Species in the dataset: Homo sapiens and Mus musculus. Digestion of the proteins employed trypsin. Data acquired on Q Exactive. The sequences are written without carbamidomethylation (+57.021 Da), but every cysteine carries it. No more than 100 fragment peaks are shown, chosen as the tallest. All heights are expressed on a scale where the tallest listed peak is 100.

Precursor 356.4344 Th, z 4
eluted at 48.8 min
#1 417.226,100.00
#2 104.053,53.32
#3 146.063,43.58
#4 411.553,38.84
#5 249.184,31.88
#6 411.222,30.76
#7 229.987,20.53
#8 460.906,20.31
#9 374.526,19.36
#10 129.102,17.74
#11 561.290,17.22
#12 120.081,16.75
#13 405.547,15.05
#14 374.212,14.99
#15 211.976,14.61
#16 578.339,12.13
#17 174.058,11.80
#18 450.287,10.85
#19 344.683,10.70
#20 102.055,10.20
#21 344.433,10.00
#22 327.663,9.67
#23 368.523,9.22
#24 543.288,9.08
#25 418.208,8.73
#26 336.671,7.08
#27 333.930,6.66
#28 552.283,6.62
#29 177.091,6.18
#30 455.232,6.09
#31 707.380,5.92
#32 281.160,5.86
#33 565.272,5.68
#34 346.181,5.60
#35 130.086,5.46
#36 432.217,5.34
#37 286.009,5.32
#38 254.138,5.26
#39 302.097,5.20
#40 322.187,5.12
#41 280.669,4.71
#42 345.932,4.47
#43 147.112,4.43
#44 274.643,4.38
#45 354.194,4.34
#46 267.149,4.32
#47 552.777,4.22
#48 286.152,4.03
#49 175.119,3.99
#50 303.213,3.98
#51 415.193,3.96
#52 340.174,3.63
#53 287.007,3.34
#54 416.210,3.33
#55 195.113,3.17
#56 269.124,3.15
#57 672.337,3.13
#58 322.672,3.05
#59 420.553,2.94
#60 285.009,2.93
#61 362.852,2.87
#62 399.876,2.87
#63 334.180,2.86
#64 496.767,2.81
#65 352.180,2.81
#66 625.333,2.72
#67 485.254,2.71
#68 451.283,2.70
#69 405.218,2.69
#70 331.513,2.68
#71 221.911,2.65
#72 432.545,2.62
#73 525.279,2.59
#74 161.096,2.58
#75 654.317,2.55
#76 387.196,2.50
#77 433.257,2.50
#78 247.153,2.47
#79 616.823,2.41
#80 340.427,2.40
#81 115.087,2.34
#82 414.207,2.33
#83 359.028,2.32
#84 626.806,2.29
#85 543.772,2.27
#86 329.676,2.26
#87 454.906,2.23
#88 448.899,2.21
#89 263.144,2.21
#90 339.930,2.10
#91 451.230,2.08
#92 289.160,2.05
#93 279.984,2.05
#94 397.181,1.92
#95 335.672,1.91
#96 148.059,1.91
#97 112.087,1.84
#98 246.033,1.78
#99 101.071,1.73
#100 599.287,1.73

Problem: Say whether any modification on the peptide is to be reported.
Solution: Yes. On the peptide: acetylation on the N-terminus.

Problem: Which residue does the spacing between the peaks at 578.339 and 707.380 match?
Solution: Peak-to-peak difference 129.041; matches glutamate (E), residue mass 129.043.

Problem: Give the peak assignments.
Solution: 417.226 [y9^3] | 104.053 [imm. M] | 146.063 [a1] | 129.102 [y1-H2O] | 120.081 [imm. F] | 374.212 [y8^3] | 578.339 [y4] | 174.058 [b1] | 102.055 [imm. E] | 543.288 [internal EREK] | 707.380 [y5] | 281.160 [y4-NH3^2] | 130.086 [y1-NH3] | 147.112 [y1] | 354.194 [y5^2] | 303.213 [y2] | 415.193 [internal ERE] | 352.180 [p-NH3^4] | 625.333 [y9^2] | 433.257 [y3-NH3] | 616.823 [y9-NH3^2] | 397.181 [internal ERE-H2O] | 112.087 [imm. R-NH3] | 101.071 [imm. Q]

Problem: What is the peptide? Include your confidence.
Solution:
- [Acetyl]-MEREKEQFRK, highly likely
- MEREK[Acetyl]EQFRK, less likely
These differ only in where the modification sits.

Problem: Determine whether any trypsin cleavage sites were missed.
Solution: Count: 3. Location: after R3, K5 and R9.